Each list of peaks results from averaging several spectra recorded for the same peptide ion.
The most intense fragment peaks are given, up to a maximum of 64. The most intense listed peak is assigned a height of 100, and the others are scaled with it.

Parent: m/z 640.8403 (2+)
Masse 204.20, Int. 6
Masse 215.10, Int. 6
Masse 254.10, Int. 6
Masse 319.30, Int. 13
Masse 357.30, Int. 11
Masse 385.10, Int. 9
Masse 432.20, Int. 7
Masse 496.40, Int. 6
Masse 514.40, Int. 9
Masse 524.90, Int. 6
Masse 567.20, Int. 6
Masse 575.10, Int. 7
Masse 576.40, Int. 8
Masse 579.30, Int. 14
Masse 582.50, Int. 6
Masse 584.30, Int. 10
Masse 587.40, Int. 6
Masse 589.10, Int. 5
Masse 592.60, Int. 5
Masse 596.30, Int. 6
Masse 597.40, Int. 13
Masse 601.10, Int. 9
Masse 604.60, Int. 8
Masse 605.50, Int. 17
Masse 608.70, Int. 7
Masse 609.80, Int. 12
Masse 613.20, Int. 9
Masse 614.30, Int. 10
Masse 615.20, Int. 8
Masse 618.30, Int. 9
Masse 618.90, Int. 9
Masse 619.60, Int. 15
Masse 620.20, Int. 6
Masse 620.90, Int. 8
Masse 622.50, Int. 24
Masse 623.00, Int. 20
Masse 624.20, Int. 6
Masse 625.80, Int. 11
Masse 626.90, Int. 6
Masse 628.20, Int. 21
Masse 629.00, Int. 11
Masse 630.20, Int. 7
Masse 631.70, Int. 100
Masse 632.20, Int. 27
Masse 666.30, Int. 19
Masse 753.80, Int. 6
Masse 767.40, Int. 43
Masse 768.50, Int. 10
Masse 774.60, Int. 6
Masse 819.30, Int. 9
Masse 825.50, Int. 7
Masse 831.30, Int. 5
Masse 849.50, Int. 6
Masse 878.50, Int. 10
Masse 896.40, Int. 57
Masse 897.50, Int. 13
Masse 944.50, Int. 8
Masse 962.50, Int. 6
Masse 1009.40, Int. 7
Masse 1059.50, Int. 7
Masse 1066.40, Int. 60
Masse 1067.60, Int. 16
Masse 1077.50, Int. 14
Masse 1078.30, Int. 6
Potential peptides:
- LTGLETSFIDGK	almost certain, 99%
Monoisotopic mass: 1279.6660 Da
Matched intensity: 55%
Organism: Schizosaccharomyces pombe
Residues the ladder does not order: G11-K12
Assigned peaks: 204.20: y2, 215.10: b2, 254.10: b3-H2O, 357.30: a4, 385.10: b4, 432.20: y4, 514.40: b5, 579.30: y5, 584.30: y11^2, 587.40: a6, 631.70: precursor-H2O^2, 666.30: y6, 767.40: y7, 768.50: y7 13C, 831.30: b8-H2O, 849.50: b8, 896.40: y8, 897.50: y8 13C, 944.50: b9-H2O, 962.50: b9, 1009.40: y9, 1059.50: b10-H2O, 1066.40: y10, 1067.60: y10 13C, 1077.50: b10, 1078.30: b10 13C

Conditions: Organism(s): Schizosaccharomyces pombe. MS2 fragmentation method: CID. The fragment scans are low resolution (about ±0.5 m/z).